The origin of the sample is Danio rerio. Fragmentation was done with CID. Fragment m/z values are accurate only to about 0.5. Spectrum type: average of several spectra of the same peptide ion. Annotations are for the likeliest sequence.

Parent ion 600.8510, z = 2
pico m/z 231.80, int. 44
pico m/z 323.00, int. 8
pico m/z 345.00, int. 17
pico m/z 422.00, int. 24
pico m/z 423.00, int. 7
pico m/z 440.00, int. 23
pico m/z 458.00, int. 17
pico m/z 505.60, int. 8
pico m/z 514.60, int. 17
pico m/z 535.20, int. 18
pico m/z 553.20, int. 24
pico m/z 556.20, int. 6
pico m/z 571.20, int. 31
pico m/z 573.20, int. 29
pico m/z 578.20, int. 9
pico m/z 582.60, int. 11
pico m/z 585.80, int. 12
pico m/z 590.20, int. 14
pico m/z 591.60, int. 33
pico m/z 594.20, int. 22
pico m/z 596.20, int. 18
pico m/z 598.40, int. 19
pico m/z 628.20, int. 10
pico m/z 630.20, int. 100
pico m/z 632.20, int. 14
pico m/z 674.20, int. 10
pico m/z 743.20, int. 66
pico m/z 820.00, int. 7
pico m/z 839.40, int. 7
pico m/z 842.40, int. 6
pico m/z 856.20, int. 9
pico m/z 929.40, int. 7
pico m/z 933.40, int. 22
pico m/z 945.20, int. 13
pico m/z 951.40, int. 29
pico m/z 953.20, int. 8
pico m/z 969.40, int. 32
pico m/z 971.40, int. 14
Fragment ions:
231.80  y2 +GR
345.00  y3 +L
573.20  y5 +DL
630.20  y6 +G
842.40  y8 +VL
929.40  y9 +S
514.60  y10(2+) +V
571.20  b6
628.20  b7 +G
856.20  b9 +DL
969.40  b10 +L
440.00  b5-H2O
553.20  b6-H2O
951.40  b10-H2O
458.00  b5 or y4
743.20  y7 or b8
591.60  parent-H2O(2+)
Candidate peptides:
1) ATVSVLGDLLGR [99%]
Modified residues: none
Monoisotopic mass: 1199.6874 Da
Intensity explained: 65%